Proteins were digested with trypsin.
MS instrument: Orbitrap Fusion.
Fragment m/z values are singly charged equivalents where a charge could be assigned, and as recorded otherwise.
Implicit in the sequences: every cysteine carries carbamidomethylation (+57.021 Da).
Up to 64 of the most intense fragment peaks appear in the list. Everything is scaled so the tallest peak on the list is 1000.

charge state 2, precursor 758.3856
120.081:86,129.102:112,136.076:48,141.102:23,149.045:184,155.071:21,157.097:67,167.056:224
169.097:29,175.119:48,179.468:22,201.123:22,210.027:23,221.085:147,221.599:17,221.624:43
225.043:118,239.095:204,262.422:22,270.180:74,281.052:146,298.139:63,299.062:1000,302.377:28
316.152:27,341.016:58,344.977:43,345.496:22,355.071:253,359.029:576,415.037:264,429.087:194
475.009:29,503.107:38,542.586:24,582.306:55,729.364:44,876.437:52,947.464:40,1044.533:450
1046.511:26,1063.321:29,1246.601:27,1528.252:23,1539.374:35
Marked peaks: 120.081 [imm. F], 129.102 [a2], 136.076 [imm. Y], 157.097 [b2], 175.119 [y1], 270.180 [b3], 298.139 [internal ISD-H2O], 316.152 [internal ISD], 582.306 [y4], 729.364 [y5], 876.437 [y6], 947.464 [y7], 1044.533 [y8], 1246.601 [y10]
Putative peptide: GVISDPAFFPFYR
Posterior probability: 0.99
Modified residues: none
Calculated monoisotopic mass: 1514.7558 Da
Matched intensity: 24%
Bonds covered: 8 of 12
Neutral mass: 1514.757 Da